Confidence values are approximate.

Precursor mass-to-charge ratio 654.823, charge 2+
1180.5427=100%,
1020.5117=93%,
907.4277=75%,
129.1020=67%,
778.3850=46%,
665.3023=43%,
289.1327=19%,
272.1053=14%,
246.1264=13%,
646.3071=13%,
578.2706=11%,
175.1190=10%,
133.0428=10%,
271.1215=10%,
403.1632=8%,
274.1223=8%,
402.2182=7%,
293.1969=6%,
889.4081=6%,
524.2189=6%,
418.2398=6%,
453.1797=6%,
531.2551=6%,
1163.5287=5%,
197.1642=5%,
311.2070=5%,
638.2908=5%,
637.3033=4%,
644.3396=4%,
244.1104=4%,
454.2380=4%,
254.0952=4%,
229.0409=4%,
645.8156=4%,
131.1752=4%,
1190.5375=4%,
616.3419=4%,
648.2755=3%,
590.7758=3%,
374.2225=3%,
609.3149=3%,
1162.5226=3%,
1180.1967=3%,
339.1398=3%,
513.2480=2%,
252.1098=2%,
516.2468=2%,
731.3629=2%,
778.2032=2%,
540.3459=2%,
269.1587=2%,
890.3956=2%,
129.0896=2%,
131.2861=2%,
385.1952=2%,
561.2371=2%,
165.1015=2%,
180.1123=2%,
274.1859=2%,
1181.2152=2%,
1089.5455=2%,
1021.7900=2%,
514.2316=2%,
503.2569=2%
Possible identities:
- KC[+57.0215]IELSC[+57.0215]GSVR | 0.99
Modified residues: carbamidomethylation on C2 and carbamidomethylation on C7; Theoretical neutral mass: 1307.6326 Da; Explained intensity: 75%; Backbone bonds with an ion: 9 of 10; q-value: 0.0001; Measured neutral mass: 1307.631 Da
Peak identities: y10 1180.5427; y9 1020.5117; y8 907.4277; y7 778.3850; y6 665.3023; b2 289.1327; b2-NH3 272.1053; int C[+57.0215]I-CO 246.1264; precursor-NH3++ 646.3071; y5 578.2706; y1 175.1190; immonium C(cam) 133.0428; b2-H2O 271.1215; int C[+57.0215]IE 403.1632; int C[+57.0215]I 274.1223; b3 402.2182; y8-H2O 889.4081; y4 418.2398; b4 531.2551; b5 644.3396; precursor-H2O++ 645.8156; y6-NH3 648.2755; y10++ 590.7758; a3 374.2225; y10-H2O 1162.5226; b4-H2O 513.2480; int C[+57.0215]IEL 516.2468; y8-NH3 890.3956; y5-NH3 561.2371; y2 274.1859; b4-NH3 514.2316

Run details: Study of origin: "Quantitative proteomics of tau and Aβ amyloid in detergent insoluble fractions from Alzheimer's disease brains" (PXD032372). Organism(s): Homo sapiens. The proteins were cleaved with Lys-N. Instrument: Orbitrap Eclipse; fragmentation: HCD.